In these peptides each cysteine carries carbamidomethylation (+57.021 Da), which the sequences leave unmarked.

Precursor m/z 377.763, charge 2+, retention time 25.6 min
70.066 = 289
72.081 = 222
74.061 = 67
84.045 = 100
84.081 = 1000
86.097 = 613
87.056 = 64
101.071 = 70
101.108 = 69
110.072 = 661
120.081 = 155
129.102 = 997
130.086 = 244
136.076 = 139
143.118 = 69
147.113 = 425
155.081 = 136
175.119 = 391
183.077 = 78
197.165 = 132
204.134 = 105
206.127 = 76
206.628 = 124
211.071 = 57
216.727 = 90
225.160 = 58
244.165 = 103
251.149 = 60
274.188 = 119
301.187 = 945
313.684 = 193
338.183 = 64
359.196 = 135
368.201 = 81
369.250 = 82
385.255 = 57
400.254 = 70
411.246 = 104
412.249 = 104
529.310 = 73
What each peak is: y1+ +K = 147.113 | y2+ +G = 204.134 | y3+ +P = 301.187 | y4+ +V = 400.254 | y1-H2O+ = 129.102 | y1-NH3+ = 130.086 | b2-NH3+ = 225.160 | a1+ = 101.108 | p-NH3++ = 369.250 | imm P = 70.066 | imm V = 72.081 | imm K-NH3 = 84.081 | imm L/I = 86.097
Ranking:
  KLLVPGK	0.98
PTMs: none
Molecular formula: C36H67N9O8
Monoisotopic mass: 753.5113 Da
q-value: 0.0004
Protein match: Vacuolar protein sorting-associated protein 29 (Vps29, Q9QZ88)
Residues: 24-30
Precursor neutral mass: 753.511 Da
Stretches of unproven order: K1-L3

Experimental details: This one is from Mus musculus. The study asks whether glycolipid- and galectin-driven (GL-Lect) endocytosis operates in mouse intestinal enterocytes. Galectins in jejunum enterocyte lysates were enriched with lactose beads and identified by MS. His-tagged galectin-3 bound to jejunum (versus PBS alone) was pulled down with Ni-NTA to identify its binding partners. Recorded for this sample: strain: C57BL/6; material: jejunum enterocytes. The digesting enzyme was trypsin. Acquired with HCD fragmentation.